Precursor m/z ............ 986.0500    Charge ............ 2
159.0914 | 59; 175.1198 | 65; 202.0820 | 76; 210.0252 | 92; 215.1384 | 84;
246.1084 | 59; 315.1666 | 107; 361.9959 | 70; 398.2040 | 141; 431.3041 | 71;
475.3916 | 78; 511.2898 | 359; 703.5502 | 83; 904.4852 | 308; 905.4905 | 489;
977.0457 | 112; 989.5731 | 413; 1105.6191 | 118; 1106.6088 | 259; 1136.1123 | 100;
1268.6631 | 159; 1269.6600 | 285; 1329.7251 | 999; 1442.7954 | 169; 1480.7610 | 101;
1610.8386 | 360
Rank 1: SNITIIPQDPVLFSGTLR
How sure: 45%
Alternatives: SNLTIIPQDPVLFSGTLR (45%)
These differ only by I and L, which have the same mass.
Precursor neutral mass: 1970.085 Da
Peak labels, taking the likeliest candidate:
159.0914 | 59 ?; 175.1198 | 65 y1; 202.0820 | 76 b2; 210.0252 | 92 ?; 215.1384 | 84 int. IT;
246.1084 | 59 int. SGT; 315.1666 | 107 b3; 361.9959 | 70 ?; 398.2040 | 141 b4-H2O; 431.3041 | 71 ?;
475.3916 | 78 ?; 511.2898 | 359 b5-H2O; 703.5502 | 83 ?; 904.4852 | 308 ?; 905.4905 | 489 ?;
977.0457 | 112 p-H2O^2; 989.5731 | 413 y9; 1105.6191 | 118 ?; 1106.6088 | 259 ?; 1136.1123 | 100 ?;
1268.6631 | 159 ?; 1269.6600 | 285 ?; 1329.7251 | 999 y12; 1442.7954 | 169 y13; 1480.7610 | 101 ?;
1610.8386 | 360 ?

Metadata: Taxonomy: Caenorhabditis elegans. The sample: material: whole worms; extract: tryptic digest of worm lysate. Proteolytic enzyme: trypsin. The mass spectrometer was Q Exactive.